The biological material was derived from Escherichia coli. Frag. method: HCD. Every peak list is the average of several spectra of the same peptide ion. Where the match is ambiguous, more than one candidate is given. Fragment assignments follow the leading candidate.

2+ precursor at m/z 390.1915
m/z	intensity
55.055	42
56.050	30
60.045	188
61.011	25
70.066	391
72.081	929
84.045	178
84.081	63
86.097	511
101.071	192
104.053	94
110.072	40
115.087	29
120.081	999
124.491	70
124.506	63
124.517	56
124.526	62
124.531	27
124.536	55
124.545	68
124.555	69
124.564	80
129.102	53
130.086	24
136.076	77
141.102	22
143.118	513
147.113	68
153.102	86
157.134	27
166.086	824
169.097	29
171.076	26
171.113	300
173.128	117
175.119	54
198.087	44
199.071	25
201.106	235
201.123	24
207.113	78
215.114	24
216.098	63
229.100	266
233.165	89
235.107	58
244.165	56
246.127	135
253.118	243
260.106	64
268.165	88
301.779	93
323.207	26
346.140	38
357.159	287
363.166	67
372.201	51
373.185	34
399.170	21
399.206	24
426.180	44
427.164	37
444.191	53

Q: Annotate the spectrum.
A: 166.086: y1, 253.118: y2, 171.113: b2, 268.165: b3, 399.206: b4, 235.107: y2-H2O, 363.166: y3-H2O, 153.102: b2-H2O, 143.118: a2, 141.102: internal AP-CO, 169.097: internal AP, 198.087: internal QS-H2O, 201.106: internal PM-CO, 216.098: internal QS, 229.100: internal PM, 260.106: internal MQ, 357.159: internal PMQ, 444.191: internal PMQS, 60.045: imm. S, 70.066: imm. P, 72.081: imm. V, 84.045: imm. Q-NH3, 101.071: imm. Q, 104.053: imm. M, 120.081: imm. F

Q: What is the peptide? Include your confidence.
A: VAPMQSF (99%)

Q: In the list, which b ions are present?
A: b2, b3 and b4.

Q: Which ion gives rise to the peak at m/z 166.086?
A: The ion y1 accounts for m/z 166.086: the last residue (F), charge 1+.

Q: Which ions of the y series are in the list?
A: y1 and y2.